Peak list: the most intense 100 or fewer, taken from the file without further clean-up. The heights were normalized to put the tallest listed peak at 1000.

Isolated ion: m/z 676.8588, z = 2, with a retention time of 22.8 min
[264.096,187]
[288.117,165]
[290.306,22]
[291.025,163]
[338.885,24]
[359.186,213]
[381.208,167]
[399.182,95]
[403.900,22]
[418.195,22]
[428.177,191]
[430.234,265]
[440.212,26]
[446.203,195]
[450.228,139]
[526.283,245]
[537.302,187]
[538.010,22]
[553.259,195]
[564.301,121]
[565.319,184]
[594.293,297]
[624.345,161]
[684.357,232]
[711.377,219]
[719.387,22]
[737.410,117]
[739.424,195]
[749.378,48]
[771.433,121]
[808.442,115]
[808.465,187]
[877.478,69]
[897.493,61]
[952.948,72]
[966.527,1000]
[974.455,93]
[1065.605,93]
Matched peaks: 381.208: y(3), 537.302: y(5), 624.345: y(6), 737.410: y(7), 808.465: y(8), 966.527: y(10), 1065.605: y(11), 288.117: b(3), 877.478: y(9)-H2O, 440.212: b(5)-H2O, 711.377: b(8)-H2O
ID: SAEVASALSGVYAK
Estimated probability: 99%
Molecular formula: C59H97N15O21 | Share of listed intensity explained: 40% | Bond coverage: 7 of 13 | Residues the ladder does not order: S1-E3, A5-S6, G10-V11, Y12-K14

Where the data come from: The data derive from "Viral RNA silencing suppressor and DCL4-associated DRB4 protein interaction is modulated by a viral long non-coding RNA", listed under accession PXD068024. Origin (species): Nicotiana benthamiana. Sample conditions: material: leaf; treatment: TurboID-EYFP-p14 (bait); extract: streptavidin enrichment of biotinylated proteins; dose: 200 µM biotin; time: 40 h post-infiltration plus 6 h biotin; method: timsTOF Pro 2, DDA. Proteins were subjected to digestion with trypsin.